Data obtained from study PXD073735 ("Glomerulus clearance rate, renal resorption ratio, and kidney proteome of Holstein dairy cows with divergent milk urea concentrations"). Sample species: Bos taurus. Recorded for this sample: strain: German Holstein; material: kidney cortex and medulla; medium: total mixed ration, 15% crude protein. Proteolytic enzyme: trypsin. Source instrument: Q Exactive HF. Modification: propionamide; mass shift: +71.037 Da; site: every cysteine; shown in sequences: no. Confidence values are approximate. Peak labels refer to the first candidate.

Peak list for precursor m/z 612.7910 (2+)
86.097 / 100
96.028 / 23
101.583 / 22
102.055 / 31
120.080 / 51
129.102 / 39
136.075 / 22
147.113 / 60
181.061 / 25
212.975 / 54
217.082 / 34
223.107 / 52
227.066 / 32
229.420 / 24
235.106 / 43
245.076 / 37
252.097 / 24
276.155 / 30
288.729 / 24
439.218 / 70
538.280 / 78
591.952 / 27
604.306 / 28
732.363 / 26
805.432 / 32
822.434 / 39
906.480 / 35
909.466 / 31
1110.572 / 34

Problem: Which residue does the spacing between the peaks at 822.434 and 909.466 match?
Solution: The match is serine (S): gap 87.032, residue mass 87.032.

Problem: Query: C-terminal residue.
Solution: Lysine, K.

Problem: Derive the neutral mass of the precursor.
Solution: Multiplying (m/z − 1.00728) by 2 gives a neutral mass of 1223.567 Da.

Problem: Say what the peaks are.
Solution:
y1+	147.113
y2+	276.155
y3+	439.218
y4+	538.280
y7+	822.434
y8+	909.466
b2+	245.076
y1-H2O+	129.102
b2-H2O+	227.066
a1+	102.055
a2+	217.082
immonium L/I	86.097
immonium Y	136.075

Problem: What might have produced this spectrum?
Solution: EDASGNIVYEK
Confidence: secure
Not ruled out: nothing close

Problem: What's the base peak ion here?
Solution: Identity of m/z 86.097: immonium L/I - the immonium ion of leucine or isoleucine.

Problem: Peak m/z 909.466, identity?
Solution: It is y8+ at m/z 909.466: the last 8 residues (SGNIVYEK), charge 1+.